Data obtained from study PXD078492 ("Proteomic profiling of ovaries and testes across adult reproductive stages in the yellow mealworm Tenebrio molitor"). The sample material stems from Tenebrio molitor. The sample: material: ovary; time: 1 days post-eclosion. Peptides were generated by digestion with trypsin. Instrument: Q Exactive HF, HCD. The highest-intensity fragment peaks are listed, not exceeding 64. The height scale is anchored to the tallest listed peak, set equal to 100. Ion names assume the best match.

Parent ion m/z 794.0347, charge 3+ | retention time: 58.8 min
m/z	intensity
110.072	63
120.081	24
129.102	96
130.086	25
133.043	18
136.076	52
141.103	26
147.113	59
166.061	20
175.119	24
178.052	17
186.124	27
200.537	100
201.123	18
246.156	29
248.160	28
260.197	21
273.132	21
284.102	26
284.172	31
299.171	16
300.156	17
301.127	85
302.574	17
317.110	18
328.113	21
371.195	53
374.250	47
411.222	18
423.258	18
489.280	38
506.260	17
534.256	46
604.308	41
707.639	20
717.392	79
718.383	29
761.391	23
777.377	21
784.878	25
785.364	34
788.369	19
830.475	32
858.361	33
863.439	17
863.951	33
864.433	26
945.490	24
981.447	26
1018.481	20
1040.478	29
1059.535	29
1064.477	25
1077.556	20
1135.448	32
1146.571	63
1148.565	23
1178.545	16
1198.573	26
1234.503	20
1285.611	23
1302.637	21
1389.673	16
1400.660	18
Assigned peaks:
imm H: 110.072
y1-H2O+: 129.102
y1-NH3+: 130.086
imm C(cam): 133.043
imm Y: 136.076
y1+: 147.113
a2+: 273.132
b2+: 301.127
int. SND: 317.110
y3+: 374.250
y4+: 489.280
y5+: 604.308
y6+: 717.392
precursor-NH3+++: 788.369
y7+: 830.475
y8+: 945.490
y19++: 1040.478
y9+: 1059.535
b10+: 1135.448
y10+: 1146.571
b11+: 1234.503
y13+: 1389.673
Sequence: YHSVC(cam)QSESGVSNDILDDARK (firm)
Modified residues: carbamidomethylation on C5; Monoisotopic mass: 2379.0761 Da; Precursor mass error: +2.6 ppm; Explained intensity: 45%; Bonds covered: 12 of 20; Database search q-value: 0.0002; Neutral mass: 2379.082 Da